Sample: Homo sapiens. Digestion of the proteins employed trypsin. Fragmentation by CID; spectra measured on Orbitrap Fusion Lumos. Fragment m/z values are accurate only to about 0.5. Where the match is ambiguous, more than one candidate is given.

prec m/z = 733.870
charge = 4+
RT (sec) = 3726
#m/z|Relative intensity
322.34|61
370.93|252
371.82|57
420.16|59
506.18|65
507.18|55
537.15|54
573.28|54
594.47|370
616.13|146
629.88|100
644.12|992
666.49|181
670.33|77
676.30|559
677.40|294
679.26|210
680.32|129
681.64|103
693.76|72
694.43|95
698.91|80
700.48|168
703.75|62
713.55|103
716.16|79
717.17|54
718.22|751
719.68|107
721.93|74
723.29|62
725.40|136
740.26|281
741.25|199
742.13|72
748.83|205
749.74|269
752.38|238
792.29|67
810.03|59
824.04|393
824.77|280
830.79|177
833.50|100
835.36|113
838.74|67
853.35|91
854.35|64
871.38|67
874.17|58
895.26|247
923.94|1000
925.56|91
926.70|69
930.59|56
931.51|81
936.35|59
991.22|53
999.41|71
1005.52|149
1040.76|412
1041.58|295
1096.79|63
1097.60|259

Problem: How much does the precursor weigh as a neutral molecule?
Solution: 2931.451 Da; that is (m/z − 1.00728) times 4.

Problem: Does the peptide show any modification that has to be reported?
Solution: Yes, this peptide carries a TMTpro tag on the N-terminus and oxidation on M23.

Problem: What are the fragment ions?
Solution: y4 = 506.18; y6 = 740.26; y6++ = 370.93; y7 = 853.35; y14++ = 824.04; y16++ = 930.59; y17+++ = 666.49; y20+++ = 752.38; b1 = 420.16; b4 = 679.26; b6 = 835.36; b7 = 936.35; b9++ = 594.47; b10++ = 644.12; b12++ = 748.83; b13++ = 830.79; b14++ = 895.26; b15++ = 923.94; b17++ = 1040.76; y6-NH3 = 723.29; y7 iso1 = 854.35

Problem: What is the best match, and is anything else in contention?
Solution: [TMTpro]-DSGDGVTHNVPIYEGYALPHAIM[Oxidation]R
Confidence: highly likely, 90%

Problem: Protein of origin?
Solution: Actin, alpha skeletal muscle (ACTA1, P68133), residues 156 to 179 (not unique: other genes encoding it, 3).